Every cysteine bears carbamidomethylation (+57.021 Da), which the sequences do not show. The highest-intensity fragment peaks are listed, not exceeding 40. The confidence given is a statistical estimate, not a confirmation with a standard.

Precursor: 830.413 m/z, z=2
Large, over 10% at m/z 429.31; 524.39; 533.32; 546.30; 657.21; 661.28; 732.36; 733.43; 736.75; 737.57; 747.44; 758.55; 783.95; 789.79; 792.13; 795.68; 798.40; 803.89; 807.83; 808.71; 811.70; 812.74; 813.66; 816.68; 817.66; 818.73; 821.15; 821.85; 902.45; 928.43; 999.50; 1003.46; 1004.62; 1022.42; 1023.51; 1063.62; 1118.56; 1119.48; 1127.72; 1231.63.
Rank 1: VSEIIDTGLAQGDDAR
P(correct): 0.99
Modifications: none; Theoretical neutral mass: 1658.8111 Da; Cleavages seen: 7 of 15; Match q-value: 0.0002; Protein match: Uncharacterized protein (KP509_34G032800, A0A8T2QK43); Protein positions: 904-919; Observed mass: 1658.811 Da
Identified fragments: 429.31 = b4 | 524.39 = b5-H2O | 533.32 = y5 | 657.21 = b6 | 661.28 = y6 | 732.36 = y7 | 733.43 = y7 M+1 | 758.55 = b7 | 821.15 = prec-H2O++ | 902.45 = y9 | 928.43 = b9 | 999.50 = b10 | 1003.46 = y10 | 1004.62 = y10 M+1 | 1118.56 = y11 | 1119.48 = y11 M+1 | 1127.72 = b11 | 1231.63 = y12

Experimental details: Source organism: Ceratopteris richardii. Sample details: run type: fraction series; material: frond extract; extract: native extract, size exclusion chromatography. Proteolysis was carried out with trypsin. Instrument for these spectra: Orbitrap Fusion. Fragment tolerance: 0.5 m/z.